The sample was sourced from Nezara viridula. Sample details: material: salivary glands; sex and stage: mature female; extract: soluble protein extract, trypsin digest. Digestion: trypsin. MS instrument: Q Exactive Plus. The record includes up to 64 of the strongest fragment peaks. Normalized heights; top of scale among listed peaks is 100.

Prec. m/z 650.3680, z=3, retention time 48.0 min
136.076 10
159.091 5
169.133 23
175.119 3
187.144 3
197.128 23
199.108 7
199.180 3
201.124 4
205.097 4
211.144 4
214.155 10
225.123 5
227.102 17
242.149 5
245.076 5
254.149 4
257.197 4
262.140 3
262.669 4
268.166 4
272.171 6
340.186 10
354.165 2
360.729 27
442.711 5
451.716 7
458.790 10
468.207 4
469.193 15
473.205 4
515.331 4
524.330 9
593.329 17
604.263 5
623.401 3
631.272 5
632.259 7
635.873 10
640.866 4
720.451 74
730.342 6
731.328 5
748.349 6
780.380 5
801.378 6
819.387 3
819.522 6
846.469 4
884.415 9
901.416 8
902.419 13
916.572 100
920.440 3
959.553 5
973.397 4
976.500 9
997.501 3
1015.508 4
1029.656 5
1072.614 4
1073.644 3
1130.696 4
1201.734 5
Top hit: QLEDYVATLPVPVHVLR [99%]
Modified residues: none
Theoretical neutral mass: 1948.0782 Da
Mass error: +2.0 ppm
Explained intensity: 70%
Bond coverage: 10 of 16
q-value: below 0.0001
Species: Nezara viridula
Order taken from the database: Q1-L2, E3-V6, H14-L16
Peaks accounted for: 916.572 [y8] | 720.451 [y6] | 360.729 [y6^2] | 169.133 [int PV-CO] | 197.128 [int PV] | 469.193 [b4-NH3] | 902.419 [b8-H2O] | 136.076 [imm. Y] | 458.790 [y8^2] | 214.155 [a2] | 524.330 [y4] | 632.259 [b5-NH3] | 819.522 [y7] | 801.378 [b7-H2O] | 730.342 [b6-H2O] | 748.349 [b6] | 631.272 [b5-H2O] | 225.123 [b2-NH3] | 242.149 [b2] | 1029.656 [y9] | 731.328 [b6-NH3] | 245.076 [int ED] | 1201.734 [y11] | 1015.508 [b9-H2O] | 515.331 [y9^2] | 468.207 [b4-H2O] | 211.144 [int LP] | 262.669 [y4^2] | 1130.696 [y10] | 175.119 [y1] | 623.401 [y5] | 920.440 [b8] | 819.387 [b7] | 354.165 [b3-NH3]